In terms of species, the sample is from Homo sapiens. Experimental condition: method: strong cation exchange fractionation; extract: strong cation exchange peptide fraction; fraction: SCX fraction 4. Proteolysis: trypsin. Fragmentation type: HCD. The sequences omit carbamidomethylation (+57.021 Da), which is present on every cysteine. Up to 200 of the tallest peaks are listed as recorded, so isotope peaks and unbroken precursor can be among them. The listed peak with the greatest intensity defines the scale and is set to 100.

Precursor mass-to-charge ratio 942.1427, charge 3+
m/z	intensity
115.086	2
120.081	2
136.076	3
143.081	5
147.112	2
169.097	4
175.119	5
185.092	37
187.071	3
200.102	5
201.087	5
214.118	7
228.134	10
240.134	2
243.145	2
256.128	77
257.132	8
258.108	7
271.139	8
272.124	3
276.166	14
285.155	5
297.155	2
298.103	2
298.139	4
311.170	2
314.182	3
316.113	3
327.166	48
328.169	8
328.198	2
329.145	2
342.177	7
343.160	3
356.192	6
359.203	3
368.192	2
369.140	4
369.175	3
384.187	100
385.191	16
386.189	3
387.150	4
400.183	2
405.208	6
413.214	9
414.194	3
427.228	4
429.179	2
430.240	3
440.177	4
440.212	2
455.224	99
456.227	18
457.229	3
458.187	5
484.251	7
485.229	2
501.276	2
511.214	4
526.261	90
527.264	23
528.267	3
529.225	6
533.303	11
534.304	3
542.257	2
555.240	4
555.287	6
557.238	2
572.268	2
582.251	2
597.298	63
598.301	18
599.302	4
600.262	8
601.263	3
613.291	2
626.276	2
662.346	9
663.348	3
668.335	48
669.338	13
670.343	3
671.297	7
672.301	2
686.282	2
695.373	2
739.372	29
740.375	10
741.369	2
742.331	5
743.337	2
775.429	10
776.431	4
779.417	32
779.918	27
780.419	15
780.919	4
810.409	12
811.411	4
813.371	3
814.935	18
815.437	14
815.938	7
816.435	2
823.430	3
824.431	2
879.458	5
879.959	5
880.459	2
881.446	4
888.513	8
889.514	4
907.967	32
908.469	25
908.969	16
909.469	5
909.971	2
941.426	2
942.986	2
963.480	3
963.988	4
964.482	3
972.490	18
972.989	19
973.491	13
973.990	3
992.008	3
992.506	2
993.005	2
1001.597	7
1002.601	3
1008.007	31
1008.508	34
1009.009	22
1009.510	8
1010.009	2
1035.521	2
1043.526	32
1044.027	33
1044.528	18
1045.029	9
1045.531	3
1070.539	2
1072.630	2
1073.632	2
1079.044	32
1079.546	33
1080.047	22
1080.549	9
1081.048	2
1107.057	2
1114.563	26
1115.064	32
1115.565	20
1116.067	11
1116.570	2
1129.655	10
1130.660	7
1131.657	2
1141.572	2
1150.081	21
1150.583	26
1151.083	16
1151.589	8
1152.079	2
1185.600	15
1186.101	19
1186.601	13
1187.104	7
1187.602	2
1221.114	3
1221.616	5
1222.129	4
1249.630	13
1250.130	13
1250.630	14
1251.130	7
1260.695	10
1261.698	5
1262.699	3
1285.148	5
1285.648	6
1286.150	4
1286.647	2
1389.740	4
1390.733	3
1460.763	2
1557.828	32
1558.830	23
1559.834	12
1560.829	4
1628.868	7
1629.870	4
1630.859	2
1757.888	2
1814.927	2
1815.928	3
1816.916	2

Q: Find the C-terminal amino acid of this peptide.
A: Arginine, symbol R.

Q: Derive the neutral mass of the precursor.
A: 2823.406 Da = 3 × (m/z − 1.00728).

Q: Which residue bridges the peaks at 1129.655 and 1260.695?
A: Difference 131.040, in line with methionine (M) (residue mass 131.040).

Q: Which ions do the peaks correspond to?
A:
mz,ion
175.119,y1+
276.166,y2+
405.208,y3+
533.303,y4+
662.346,y5+
775.429,y6+
888.513,y7+
1001.597,y8+
1072.630,y9+
1129.655,y10+
1260.695,y11+
1389.740,y12+
695.373,y12++
1460.763,y13+
1557.828,y14+
779.417,y14++
1628.868,y15+
814.935,y15++
879.458,y16++
1814.927,y17+
907.967,y17++
972.490,y18++
1008.007,y19++
1043.526,y20++
1079.044,y21++
1114.563,y22++
1150.081,y23++
1185.600,y24++
1221.114,y25++
1249.630,y26++
1285.148,y27++
185.092,b2+
256.128,b3+
327.166,b4+
384.187,b5+
455.224,b6+
526.261,b7+
597.298,b8+
668.335,b9+
739.372,b10+
810.409,b11+
881.446,b12+
963.480,y18-H2O++
1070.539,y21-NH3++
1141.572,y23-NH3++
228.134,a3+
356.192,a5+
427.228,a6+
115.086,AA-CO internal
143.081,AA internal
169.097,AP internal
187.071,EG internal
200.102,AAG internal
201.087,AE internal
214.118,AAA internal
240.134,APA internal
258.108,AEG internal
271.139,AAAG internal
272.124,AAE internal
285.155,AAAA internal
298.103,EGE-H2O internal
298.139,EAP internal
316.113,EGE internal
329.145,AAEG internal
343.160,AAAE internal
369.175,EAPA internal
387.150,AEGE internal
429.179,PAEM internal
557.238,PAEMGA internal
257.132,b3+ isotope
328.169,b4+ isotope
385.191,b5+ isotope
456.227,b6+ isotope
457.229,b6+ 2nd isotope
527.264,b7+ isotope
528.267,b7+ 2nd isotope
534.304,y4+ isotope
598.301,b8+ isotope
599.302,b8+ 2nd isotope
663.348,y5+ isotope
669.338,b9+ isotope
670.343,b9+ 2nd isotope
740.375,b10+ isotope
776.431,y6+ isotope
779.918,y14++ isotope
780.419,y14++ 2nd isotope
780.919,y14++ 3rd isotope
811.411,b11+ isotope
815.437,y15++ isotope
815.938,y15++ 2nd isotope
816.435,y15++ 3rd isotope
879.959,y16++ isotope
880.459,y16++ 2nd isotope
889.514,y7+ isotope
908.469,y17++ isotope
908.969,y17++ 2nd isotope
909.469,y17++ 3rd isotope
963.988,y18-H2O++ isotope
964.482,y18-H2O++ 2nd isotope
972.989,y18++ isotope
973.491,y18++ 2nd isotope
973.990,y18++ 3rd isotope
1002.601,y8+ isotope
1008.508,y19++ isotope
1009.009,y19++ 2nd isotope
1009.510,y19++ 3rd isotope
1044.027,y20++ isotope
1044.528,y20++ 2nd isotope
1045.029,y20++ 3rd isotope
1073.632,y9+ isotope
1079.546,y21++ isotope
1080.047,y21++ 2nd isotope
1080.549,y21++ 3rd isotope
1115.064,y22++ isotope
1115.565,y22++ 2nd isotope
1116.067,y22++ 3rd isotope
1130.660,y10+ isotope
1131.657,y10+ 2nd isotope
1150.583,y23++ isotope
1151.083,y23++ 2nd isotope
1151.589,y23++ 3rd isotope
1186.101,y24++ isotope
1186.601,y24++ 2nd isotope
1187.104,y24++ 3rd isotope
1221.616,y25++ isotope
1222.129,y25++ 2nd isotope
1250.130,y26++ isotope
1250.630,y26++ 2nd isotope
1251.130,y26++ 3rd isotope
1261.698,y11+ isotope
1262.699,y11+ 2nd isotope
1285.648,y27++ isotope
1286.150,y27++ 2nd isotope
1286.647,y27++ 3rd isotope
1390.733,y12+ isotope
1558.830,y14+ isotope
1559.834,y14+ 2nd isotope
1560.829,y14+ 3rd isotope
1629.870,y15+ isotope
1815.928,y17+ isotope
1816.916,y17+ 2nd isotope

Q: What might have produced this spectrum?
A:
1. (ac)-AAAAGAAAAAAAEGEAPAEMGALLLEKETR 99%

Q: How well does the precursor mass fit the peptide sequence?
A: Computed m/z 942.1430, giving -0.4 ppm error.